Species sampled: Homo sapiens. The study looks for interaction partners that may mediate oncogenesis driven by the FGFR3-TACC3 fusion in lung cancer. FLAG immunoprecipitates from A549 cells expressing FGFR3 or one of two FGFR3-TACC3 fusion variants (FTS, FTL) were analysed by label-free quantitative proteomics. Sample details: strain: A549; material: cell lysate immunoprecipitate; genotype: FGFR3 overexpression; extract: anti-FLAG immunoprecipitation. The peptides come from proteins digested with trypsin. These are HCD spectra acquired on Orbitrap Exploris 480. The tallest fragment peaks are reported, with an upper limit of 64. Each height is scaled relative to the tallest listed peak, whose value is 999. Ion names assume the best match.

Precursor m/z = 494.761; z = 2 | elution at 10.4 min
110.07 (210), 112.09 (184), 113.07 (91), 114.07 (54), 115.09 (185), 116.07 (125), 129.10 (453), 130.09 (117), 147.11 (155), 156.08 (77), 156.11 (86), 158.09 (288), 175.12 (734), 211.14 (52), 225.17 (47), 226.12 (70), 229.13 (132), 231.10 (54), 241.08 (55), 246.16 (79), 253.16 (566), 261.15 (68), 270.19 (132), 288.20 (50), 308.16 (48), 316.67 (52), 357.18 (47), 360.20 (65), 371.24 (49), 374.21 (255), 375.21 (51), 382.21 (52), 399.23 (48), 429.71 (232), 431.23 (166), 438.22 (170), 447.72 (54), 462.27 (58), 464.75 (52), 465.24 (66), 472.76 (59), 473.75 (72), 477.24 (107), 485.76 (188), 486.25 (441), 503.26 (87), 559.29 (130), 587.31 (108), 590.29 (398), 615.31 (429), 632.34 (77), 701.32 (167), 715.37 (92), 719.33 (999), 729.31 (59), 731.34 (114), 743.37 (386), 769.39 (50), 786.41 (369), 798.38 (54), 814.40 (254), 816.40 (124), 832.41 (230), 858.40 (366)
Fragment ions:
* 175.12 = y_1 +R
* 246.16 = y_2 +A
* 374.21 = y_3 +Q
* 503.26 = y_4 +E
* 590.29 = y_5 +S
* 719.33 = y_6 +E
* 438.22 = y_7^2 +R
* 270.19 = b_2 +LR
* 399.23 = b_3 +E
* 615.31 = b_5 +SE
* 308.16 = b_5^2
* 743.37 = b_6 +Q
* 814.40 = b_7 +A
* 158.09 = y_1-NH3
* 229.13 = y_2-NH3
* 357.18 = y_3-NH3
* 701.32 = y_6-H2O
* 858.40 = y_7-NH3
* 429.71 = y_7-NH3^2
* 253.16 = b_2-NH3
* 382.21 = b_3-NH3
* 371.24 = a_3
* 587.31 = a_5
* 715.37 = a_6
* 786.41 = a_7
* 485.76 = p-H2O^2
* 486.25 = p-NH3^2
* 112.09 = Imm-R-NH3
Ranking:
* LRESEQAR (99%)
PTMs: none | Chemical formula: C39H69N15O15 | Theoretical neutral mass: 987.5098 Da | Share of listed intensity explained: 67% | Bonds covered: 7 of 7 | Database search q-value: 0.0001 | Protein: Rho guanine nucleotide exchange factor 2 (ARHGEF2, Q92974) | Location: 839-846 | Precursor neutral mass: 987.507 Da